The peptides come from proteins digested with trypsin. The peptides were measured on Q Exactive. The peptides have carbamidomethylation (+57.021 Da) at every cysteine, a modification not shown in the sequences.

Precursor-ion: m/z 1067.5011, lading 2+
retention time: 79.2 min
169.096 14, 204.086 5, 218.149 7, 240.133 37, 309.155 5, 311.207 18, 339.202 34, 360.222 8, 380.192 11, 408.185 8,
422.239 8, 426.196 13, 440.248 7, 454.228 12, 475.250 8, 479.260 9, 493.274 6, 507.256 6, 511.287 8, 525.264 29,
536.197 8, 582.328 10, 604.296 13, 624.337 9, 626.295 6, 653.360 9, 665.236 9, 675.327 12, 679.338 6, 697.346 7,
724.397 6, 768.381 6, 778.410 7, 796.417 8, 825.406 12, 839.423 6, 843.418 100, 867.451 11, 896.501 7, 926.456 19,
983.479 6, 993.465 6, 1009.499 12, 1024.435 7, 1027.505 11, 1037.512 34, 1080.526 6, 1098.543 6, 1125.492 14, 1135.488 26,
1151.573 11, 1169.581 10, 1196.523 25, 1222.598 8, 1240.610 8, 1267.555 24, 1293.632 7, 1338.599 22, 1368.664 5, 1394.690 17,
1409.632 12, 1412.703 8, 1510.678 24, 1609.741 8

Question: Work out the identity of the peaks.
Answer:
y(2): 218.149
y(4): 360.222
y(5): 475.250
y(6): 604.296
y(7): 675.327
y(9): 843.418
y(10): 1024.435
y(11): 1125.492
y(12): 1196.523
y(13): 1267.555
y(14): 1338.599
y(15): 1409.632
y(16): 1510.678
y(17): 1609.741
b(5): 454.228
b(6): 525.264
b(7): 624.337
b(9): 796.417
b(10): 867.451
y(9)-18: 825.406
y(10)-98: 926.456
y(11)-98: 1027.505
y(12)-98: 1098.543
y(13)-98: 1169.581
y(14)-98: 1240.610
y(16)-98: 1412.703
b(6)-18: 507.256
b(9)-18: 778.410
PA internal: 169.096
PAA internal: 240.133
VPAA internal: 339.202
PAAVT internal: 440.248
PAAVTA internal: 511.287

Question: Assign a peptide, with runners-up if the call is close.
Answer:
1) ADVPAAVTAAAATT(ph)PAAEDAAAK, probability 0.99

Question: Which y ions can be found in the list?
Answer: y2, y4, y5, y6, y7, y9, y10, y11, y12, y13, y14, y15, y16 and y17.